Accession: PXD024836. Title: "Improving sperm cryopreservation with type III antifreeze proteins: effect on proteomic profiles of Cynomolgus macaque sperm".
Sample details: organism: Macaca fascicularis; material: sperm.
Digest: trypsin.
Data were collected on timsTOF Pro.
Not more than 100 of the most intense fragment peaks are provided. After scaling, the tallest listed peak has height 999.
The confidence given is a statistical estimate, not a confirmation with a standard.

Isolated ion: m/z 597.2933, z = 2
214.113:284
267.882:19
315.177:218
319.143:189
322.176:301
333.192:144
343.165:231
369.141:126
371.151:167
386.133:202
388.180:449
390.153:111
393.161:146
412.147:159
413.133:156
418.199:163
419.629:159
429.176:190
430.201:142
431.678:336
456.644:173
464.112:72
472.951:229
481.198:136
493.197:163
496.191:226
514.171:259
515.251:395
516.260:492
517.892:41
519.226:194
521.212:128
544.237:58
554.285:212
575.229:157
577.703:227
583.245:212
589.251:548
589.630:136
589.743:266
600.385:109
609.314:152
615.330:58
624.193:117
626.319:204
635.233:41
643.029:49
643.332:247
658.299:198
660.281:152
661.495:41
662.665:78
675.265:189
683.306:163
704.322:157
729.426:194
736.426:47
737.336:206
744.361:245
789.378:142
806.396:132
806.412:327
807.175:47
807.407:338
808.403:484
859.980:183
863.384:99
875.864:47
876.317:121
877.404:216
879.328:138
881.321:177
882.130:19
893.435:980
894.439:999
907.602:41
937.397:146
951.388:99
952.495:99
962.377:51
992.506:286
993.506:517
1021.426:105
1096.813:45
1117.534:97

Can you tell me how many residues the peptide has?
10 residues.

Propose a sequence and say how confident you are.
SNVSYKPNER (confidence 99%)

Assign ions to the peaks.
894.439	y7 13C
893.435	y7
388.180	b4
515.251	y4
806.412	y6
322.176	y5^2
992.506	y8
626.319	y5-NH3
371.151	b4-NH3
418.199	y3
789.378	y6-NH3

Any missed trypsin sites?
Zero missed sites.

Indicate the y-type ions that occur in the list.
y3, y4, y5, y6, y7 and y8.